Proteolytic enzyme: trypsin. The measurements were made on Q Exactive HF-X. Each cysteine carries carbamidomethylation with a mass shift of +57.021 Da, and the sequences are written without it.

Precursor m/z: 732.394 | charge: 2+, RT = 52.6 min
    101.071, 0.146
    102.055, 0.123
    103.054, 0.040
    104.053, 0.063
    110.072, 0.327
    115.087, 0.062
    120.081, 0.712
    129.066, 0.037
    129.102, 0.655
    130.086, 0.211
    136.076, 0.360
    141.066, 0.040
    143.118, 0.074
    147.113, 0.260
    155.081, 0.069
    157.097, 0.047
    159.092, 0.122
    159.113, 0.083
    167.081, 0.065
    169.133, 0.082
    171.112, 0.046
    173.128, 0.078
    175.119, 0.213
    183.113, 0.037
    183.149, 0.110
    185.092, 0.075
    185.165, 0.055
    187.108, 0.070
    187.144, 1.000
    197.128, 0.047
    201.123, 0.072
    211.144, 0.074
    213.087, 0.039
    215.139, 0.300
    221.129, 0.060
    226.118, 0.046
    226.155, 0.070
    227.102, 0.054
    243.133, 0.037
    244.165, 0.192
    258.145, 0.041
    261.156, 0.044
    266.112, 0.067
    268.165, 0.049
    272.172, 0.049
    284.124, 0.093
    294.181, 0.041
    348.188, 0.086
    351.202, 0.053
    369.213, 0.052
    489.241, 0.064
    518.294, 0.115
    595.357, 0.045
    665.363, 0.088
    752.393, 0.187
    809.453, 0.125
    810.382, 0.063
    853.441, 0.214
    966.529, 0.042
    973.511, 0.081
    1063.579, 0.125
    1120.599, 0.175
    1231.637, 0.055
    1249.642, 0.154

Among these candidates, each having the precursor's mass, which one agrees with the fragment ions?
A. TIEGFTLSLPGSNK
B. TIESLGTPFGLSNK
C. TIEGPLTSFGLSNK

Best fit: C
The counts of b and y ions that match are 7 for A, 8 for B and 12 for C.

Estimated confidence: near certain
Labelled peaks:
a(2)	187.144
F immonium	120.081
y(1)-H2O	129.102
b(2)	215.139
y(1)	147.113
y(8)	853.441
y(1)-NH3	130.086
y(7)	752.393
y(11)	1120.599
y(12)	1249.642
y(10)	1063.579
E immonium	102.055
y(5)	518.294
int. PL-CO	183.149
int. EGP	284.124
y(6)	665.363
y(3)	348.188
int. LS-CO	173.128
int. PL	211.144
int. GL-CO	143.118
int. LS	201.123
int. GP	155.081
int. EGP-H2O	266.112
y(12)-H2O	1231.637
int. GPLT	369.213
int. GPL	268.165
b(2)-H2O	197.128
int. GL	171.112
y(2)	261.156
y(9)	966.529
int. GLS	258.145
int. LS-H2O	183.113
int. IE	243.133